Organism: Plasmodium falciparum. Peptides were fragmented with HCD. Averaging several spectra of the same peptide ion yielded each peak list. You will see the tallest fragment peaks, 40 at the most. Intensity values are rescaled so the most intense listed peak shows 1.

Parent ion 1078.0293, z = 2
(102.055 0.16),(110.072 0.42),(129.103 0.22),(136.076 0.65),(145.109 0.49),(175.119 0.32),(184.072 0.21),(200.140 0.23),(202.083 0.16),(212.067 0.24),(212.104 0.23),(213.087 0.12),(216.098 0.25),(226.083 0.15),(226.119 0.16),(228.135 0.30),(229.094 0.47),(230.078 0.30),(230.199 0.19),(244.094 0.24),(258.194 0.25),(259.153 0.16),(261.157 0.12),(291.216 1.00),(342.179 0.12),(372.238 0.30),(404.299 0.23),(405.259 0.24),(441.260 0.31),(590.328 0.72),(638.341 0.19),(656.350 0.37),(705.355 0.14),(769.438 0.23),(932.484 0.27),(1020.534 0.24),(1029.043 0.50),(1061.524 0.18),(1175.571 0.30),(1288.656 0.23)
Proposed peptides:
1. (+144.10)-LNS(+79.97)SQLLNENLDNTLSR, 75%
2. (+144.10)-LNSS(+79.97)QLLNENLDNTLSR, 20%
Too few site-determining ions to place the modification firmly.
Peak identities (top candidate): [(590.33, "y(5)"), (1029.04, "parent-98(2+)"), (145.11, "tag ion"), (656.35, "b(5)-98"), (175.12, "y(1)"), (441.26, "b(3)-98"), (372.24, "b(2)"), (1175.57, "y(10)"), (932.48, "y(8)"), (258.19, "b(1)"), (769.44, "b(6)-98"), (1288.66, "y(11)"), (230.20, "a(1)"), (1061.52, "y(9)"), (102.06, "immonium E"), (705.36, "y(6)")]